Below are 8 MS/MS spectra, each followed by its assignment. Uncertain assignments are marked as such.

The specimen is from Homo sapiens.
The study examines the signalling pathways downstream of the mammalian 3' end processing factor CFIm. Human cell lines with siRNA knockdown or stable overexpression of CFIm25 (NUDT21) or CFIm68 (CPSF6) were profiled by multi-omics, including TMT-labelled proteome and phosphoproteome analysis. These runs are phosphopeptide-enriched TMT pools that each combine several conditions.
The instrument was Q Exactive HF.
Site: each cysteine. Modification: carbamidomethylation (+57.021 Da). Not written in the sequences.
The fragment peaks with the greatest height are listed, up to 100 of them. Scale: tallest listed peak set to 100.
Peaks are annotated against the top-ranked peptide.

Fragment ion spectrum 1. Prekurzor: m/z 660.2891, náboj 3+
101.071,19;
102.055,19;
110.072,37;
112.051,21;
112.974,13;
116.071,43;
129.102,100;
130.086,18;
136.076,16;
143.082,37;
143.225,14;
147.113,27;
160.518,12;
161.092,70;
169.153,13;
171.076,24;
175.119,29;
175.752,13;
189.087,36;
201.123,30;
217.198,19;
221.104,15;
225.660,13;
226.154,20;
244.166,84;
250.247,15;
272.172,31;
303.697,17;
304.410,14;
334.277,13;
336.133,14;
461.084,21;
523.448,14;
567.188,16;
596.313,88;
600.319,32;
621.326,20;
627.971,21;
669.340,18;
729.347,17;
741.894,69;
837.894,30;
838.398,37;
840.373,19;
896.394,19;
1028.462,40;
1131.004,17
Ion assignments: -
Best candidate: unidentified

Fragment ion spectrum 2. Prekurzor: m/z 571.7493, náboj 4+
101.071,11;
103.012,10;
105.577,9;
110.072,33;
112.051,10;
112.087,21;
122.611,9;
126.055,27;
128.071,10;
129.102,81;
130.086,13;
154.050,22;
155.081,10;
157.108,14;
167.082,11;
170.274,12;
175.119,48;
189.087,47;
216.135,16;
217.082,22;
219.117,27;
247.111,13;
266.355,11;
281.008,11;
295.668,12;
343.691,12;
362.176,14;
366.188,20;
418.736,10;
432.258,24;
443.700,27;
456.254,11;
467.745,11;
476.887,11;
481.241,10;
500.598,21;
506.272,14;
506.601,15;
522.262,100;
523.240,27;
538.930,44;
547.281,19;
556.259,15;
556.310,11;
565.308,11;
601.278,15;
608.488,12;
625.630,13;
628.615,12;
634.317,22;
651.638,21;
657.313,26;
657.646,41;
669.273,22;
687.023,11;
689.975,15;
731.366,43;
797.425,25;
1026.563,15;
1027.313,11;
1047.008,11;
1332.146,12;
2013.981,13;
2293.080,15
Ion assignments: -
Best candidate: none found

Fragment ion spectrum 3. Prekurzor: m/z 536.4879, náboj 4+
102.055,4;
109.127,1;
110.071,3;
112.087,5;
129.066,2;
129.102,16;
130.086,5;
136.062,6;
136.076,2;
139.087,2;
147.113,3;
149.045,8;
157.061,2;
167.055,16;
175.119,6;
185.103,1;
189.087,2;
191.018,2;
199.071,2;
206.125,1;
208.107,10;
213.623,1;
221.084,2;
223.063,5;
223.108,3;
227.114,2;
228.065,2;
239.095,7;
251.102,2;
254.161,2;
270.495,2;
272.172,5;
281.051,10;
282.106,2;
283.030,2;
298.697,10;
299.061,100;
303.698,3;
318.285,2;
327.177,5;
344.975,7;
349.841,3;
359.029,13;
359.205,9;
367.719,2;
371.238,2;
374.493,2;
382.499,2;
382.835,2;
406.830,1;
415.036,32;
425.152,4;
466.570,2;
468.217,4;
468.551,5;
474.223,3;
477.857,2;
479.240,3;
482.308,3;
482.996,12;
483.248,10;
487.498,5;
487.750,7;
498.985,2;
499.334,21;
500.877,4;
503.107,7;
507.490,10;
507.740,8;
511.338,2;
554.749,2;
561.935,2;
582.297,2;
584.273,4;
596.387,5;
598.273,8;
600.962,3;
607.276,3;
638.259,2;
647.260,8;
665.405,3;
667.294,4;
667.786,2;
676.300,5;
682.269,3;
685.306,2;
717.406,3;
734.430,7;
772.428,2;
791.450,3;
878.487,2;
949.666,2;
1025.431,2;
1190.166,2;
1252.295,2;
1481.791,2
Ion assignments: -
Best candidate: no confident match

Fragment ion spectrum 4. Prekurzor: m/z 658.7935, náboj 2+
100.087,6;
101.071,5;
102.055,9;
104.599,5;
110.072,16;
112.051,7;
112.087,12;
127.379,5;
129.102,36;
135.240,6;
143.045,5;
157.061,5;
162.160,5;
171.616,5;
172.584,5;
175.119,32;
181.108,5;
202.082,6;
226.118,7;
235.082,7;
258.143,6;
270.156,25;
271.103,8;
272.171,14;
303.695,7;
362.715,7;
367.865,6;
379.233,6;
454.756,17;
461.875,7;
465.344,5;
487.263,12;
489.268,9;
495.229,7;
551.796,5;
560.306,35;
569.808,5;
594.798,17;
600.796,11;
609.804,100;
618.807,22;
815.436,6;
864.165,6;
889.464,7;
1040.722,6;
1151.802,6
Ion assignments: -
Best candidate: unidentified

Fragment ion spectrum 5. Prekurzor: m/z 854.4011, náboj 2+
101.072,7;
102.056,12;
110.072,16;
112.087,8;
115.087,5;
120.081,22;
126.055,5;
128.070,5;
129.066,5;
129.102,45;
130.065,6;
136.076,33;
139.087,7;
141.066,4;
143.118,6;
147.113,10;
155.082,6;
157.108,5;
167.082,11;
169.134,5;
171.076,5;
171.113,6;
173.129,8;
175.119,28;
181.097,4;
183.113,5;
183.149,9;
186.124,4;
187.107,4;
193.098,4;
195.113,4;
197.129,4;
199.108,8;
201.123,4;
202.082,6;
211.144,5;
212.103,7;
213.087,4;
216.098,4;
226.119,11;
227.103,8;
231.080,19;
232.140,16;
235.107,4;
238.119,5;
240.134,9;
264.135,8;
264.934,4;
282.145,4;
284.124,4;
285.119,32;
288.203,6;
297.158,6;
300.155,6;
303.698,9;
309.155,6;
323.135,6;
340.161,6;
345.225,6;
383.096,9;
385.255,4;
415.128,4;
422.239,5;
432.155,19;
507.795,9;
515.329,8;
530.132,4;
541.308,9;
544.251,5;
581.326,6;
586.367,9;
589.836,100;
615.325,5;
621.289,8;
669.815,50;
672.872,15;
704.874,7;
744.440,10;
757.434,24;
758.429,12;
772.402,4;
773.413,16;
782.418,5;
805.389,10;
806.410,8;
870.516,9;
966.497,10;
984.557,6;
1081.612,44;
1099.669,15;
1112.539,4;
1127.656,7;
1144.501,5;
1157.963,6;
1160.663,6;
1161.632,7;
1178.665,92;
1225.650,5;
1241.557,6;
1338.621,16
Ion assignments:
mz,ion
175.119,y1 +R
232.140,y2 +G
345.225,y3 +L
515.329,y5 +GL
586.367,y6 +A
757.434,y8 +GN
870.516,y9 +L
984.557,y10 +N
1081.612,y11 +P
541.308,y11^2
1178.665,y12 +P
589.836,y12^2
202.082,b2 +SN
383.096,b3 +T(ph)
530.132,b4 +M(ox)
157.108,y1-H2O
1161.632,y12-NH3
581.326,y12-NH3^2
704.874,y14-H3PO4^2
285.119,b3-H3PO4
432.155,b4-H3PO4
101.072,AG-CO internal
129.066,AG internal
143.118,LG-CO internal
171.113,LG internal
195.113,PP internal
212.103,PN internal
309.155,PPN internal
422.239,PPNL internal
112.087,imm(R-NH3)
758.429,y8 M+1
Best candidate: SNT(ph)M(ox)PPNLGNAGLLGR
Confidence in the match: highly likely, 90%
Other contenders: S(ph)NTM(ox)PPNLGNAGLLGR (less likely, 10%)
The peaks do not settle the modification site.
Mass error: +3.8 ppm | Protein match: SH3KBP1-binding protein 1 (SHKBP1, Q8TBC3) | Location: 161-176

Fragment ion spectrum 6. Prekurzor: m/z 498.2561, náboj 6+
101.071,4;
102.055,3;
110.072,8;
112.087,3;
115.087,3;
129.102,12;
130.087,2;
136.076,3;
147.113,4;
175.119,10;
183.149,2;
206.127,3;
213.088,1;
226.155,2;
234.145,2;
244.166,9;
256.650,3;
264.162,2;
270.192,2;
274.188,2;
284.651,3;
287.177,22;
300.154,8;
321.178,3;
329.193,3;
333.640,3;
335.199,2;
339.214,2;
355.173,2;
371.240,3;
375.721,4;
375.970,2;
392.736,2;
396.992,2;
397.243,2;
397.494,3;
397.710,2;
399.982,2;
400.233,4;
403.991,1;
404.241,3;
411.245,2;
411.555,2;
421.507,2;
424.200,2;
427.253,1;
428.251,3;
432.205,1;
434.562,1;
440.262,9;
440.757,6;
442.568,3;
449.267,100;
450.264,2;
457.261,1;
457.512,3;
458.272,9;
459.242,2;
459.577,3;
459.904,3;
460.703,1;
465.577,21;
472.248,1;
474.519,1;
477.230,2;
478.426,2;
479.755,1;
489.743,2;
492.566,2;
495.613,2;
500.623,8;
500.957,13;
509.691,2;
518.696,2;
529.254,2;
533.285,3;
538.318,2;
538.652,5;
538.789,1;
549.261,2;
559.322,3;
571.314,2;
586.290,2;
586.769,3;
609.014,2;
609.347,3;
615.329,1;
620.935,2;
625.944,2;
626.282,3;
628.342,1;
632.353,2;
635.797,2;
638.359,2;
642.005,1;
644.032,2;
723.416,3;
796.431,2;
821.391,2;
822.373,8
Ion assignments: -
Best candidate: unassigned

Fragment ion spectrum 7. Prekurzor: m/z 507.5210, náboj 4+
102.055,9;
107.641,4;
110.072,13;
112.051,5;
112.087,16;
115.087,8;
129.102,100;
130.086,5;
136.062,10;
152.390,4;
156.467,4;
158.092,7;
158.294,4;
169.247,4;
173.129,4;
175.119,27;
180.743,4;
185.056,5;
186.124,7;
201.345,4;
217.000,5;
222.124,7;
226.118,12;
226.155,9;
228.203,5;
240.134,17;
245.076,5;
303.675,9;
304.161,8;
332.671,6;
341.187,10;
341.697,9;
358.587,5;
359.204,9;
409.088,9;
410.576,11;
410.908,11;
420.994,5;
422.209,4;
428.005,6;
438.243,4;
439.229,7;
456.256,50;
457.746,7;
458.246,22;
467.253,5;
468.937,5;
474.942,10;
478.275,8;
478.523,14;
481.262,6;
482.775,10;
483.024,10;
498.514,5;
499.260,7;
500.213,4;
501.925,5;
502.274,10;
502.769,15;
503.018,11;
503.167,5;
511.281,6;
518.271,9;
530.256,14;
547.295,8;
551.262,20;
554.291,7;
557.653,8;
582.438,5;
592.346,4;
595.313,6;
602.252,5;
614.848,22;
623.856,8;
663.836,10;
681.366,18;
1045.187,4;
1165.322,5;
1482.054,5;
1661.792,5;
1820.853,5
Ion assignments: -
Best candidate: unknown

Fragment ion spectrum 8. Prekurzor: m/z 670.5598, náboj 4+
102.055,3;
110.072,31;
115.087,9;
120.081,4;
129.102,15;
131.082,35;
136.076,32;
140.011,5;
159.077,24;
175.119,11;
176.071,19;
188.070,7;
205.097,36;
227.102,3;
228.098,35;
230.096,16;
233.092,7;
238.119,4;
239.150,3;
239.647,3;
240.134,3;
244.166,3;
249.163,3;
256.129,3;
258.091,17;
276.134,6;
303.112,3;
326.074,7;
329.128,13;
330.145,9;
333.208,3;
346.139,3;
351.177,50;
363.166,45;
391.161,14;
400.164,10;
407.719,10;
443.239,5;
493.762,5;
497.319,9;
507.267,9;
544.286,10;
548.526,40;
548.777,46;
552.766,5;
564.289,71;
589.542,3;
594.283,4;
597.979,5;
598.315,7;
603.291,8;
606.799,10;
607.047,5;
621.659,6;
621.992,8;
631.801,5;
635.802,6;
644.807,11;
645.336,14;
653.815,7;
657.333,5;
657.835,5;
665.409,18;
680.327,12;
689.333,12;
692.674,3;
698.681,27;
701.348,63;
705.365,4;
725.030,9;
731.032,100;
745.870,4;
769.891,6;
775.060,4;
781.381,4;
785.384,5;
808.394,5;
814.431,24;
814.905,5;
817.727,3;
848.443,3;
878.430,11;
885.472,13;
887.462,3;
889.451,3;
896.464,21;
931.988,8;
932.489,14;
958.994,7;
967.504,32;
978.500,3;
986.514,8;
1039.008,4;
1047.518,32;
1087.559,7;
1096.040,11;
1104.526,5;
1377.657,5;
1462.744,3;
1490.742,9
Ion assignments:
mz,ion
175.119,y1 +R
507.267,y4 +GFQ
564.289,y5 +G
701.348,y6 +H
351.177,y6^2
814.431,y7 +L
407.719,y7^2
885.472,y8 +A
443.239,y8^2
986.514,y9 +T
493.762,y9^2
1087.559,y10 +T
544.286,y10^2
657.333,y12^2 +PE
769.891,y15^2 +PGA
896.464,y17^2 +PR
597.979,y17^3
931.988,y18^2 +A
621.659,y18^3
967.504,y19^2 +A
645.336,y19^3
1047.518,y20^2 +C
698.681,y20^3
1096.040,y21^2 +P
731.032,y21^3
785.384,y22^3 +Y
159.077,b2 +SA
326.074,b3 +S(ph)
887.462,y17-H2O^2
958.994,y19-NH3^2
1039.008,y20-NH3^2
228.098,b3-H3PO4
391.161,b4-H3PO4
131.082,a2
205.097,GF internal
227.102,PE internal
230.096,PC-CO internal
240.134,AAP internal
258.091,PC internal
276.134,FQ internal
303.112,CAA internal
329.128,PCA internal
400.164,PCAA internal
102.055,imm(E)
110.072,imm(H)
120.081,imm(F)
136.076,imm(Y)
598.315,y17^3 M+1
621.992,y18^3 M+1
657.835,y12^2 M+1
932.489,y18^2 M+1
Best candidate: SAS(ph)YPCAAPRPGAPETTALHGGFQR
Confidence in the match: highly likely, 95%
Mass error: +1.5 ppm | Protein match: Autophagy-related protein 9A (ATG9A, Q7Z3C6) | Location: 759-783